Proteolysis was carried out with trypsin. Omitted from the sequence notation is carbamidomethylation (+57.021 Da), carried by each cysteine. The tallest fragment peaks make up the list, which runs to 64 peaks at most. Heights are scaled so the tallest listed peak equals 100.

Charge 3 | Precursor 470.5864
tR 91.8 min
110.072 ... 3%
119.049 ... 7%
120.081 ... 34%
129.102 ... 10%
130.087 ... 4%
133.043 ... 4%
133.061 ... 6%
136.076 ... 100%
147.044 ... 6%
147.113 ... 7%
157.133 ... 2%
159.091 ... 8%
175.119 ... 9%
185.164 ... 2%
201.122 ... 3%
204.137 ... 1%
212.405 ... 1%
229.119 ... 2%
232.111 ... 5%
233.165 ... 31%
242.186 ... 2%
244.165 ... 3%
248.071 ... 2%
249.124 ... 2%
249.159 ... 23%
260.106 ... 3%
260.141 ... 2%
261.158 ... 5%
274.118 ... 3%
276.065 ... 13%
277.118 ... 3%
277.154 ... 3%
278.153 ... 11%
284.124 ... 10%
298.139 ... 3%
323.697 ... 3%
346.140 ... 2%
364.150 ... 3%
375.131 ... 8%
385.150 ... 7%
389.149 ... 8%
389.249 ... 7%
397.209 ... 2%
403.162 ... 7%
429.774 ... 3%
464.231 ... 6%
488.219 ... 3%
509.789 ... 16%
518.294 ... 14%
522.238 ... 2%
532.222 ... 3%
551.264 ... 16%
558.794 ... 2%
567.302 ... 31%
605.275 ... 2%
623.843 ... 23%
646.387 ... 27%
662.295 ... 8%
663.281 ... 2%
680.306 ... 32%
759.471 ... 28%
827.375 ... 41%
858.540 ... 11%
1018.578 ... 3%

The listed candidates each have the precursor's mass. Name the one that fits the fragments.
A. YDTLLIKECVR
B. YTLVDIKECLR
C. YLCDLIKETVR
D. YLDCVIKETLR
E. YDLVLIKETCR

D fits best.

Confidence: near certain
Interpreted peaks:
| m/z | ion |
|---|---|
| 136.076 | imm Y |
| 567.302 | y9^2 |
| 759.471 | y6 |
| 646.387 | y5 |
| 249.159 | a2 |
| 623.843 | y10^2 |
| 509.789 | y8^2 |
| 518.294 | y4 |
| 276.065 | DC internal |
| 858.540 | y7 |
| 175.119 | y1 |
| 389.149 | LDC internal |
| 375.131 | DCV internal |
| 389.249 | y3 |
| 232.111 | CV-CO internal |
| 133.043 | imm C(cam) |
| 429.774 | y7^2 |
| 1018.578 | y8 |
| 201.122 | LD-CO internal |
| 323.697 | y5^2 |
| 488.219 | LDCV internal |
| 260.106 | CV internal |
| 277.154 | b2 |
| 229.119 | LD internal |
| 558.794 | y9-NH3^2 |
| 242.186 | IK internal |
| 248.071 | DC-CO internal |